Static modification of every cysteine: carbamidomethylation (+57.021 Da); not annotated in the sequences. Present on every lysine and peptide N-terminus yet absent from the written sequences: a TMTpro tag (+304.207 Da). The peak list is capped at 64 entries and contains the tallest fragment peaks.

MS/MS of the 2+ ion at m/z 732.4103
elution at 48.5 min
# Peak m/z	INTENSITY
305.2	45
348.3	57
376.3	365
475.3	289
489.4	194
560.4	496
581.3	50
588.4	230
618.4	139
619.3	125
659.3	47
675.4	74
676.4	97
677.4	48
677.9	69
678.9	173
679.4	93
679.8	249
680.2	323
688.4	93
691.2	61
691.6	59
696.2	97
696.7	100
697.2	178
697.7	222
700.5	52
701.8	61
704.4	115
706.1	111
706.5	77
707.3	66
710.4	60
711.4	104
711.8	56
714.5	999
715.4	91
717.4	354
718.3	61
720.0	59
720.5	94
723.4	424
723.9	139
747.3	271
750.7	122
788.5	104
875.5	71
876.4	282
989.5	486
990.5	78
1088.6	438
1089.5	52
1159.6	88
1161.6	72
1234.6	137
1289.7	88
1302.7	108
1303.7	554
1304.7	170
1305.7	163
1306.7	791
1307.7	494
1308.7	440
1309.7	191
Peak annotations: a1 = 348.3 | b1 = 376.3 | b2 = 475.3 | a3 = 560.4 | b3 = 588.4 | y7-NH3 = 659.3 | y7 = 676.4 | y7 iso1 = 677.4 | b4-NH3 = 700.5 | b4 = 717.4 | b4 iso1 = 718.3 | p-H2O++ = 723.4 | y8 = 747.3 | b5 = 788.5 | b6 = 875.5 | y9 = 876.4 | y10 = 989.5 | y10 iso1 = 990.5 | y11 = 1088.6 | y11 iso1 = 1089.5 | b9 = 1161.6 | b11 = 1289.7
Leading candidate: AVIEASSQAGAR
Assignment confidence: 99%
Mods: only the fixed ones
Molecular formula: C55[13C]7H107N17[15N]2O21
Precursor error: -0.3 ppm
Bond coverage: 8 of 11
From protein: Cell shape-determining protein MreB (mreB, A0A291Q8E6)
Organism: Streptomyces formicae
Residues the ladder does not order: S7-A9, G10-A11

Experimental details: The sample analysed here came from Streptomyces formicae. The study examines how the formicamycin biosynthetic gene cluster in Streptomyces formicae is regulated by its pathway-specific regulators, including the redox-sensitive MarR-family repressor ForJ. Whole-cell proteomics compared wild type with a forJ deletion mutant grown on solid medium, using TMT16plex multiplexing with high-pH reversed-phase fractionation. Conditions of this sample: material: whole-cell biomass; medium: SFM agar; time: 5 days growth. Protein cleavage by trypsin. Spectra from Orbitrap Eclipse, fragmentation method CID. Fragments were measured at unit resolution, so match them within 0.5 m/z.